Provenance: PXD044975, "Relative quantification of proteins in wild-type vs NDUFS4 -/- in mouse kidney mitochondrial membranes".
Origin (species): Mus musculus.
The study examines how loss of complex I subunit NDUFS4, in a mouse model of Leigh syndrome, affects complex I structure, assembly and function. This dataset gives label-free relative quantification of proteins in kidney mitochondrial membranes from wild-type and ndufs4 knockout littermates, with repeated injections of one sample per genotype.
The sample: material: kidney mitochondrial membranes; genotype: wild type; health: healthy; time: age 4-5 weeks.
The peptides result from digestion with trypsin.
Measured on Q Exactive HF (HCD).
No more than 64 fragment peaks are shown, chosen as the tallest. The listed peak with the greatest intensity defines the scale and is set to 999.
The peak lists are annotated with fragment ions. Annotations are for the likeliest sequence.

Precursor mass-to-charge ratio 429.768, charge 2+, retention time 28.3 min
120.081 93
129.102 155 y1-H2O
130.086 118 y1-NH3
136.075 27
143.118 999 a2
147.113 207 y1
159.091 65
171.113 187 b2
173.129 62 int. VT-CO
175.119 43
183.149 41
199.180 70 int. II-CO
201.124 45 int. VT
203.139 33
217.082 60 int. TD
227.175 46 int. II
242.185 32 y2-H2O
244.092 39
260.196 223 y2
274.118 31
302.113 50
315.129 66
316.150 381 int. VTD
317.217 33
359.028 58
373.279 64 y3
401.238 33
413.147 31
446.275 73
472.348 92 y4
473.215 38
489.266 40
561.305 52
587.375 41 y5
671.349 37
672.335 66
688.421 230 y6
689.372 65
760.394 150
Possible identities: {"AVTDVIIK": 0.99}
Modified residues: none
Chemical formula: C39H71N9O12
Monoisotopic mass: 857.5222 Da
Matched intensity: 72%
Cleavages seen: 6 of 7
Neutral mass: 857.521 Da
Order not shown by the fragments: A1-V2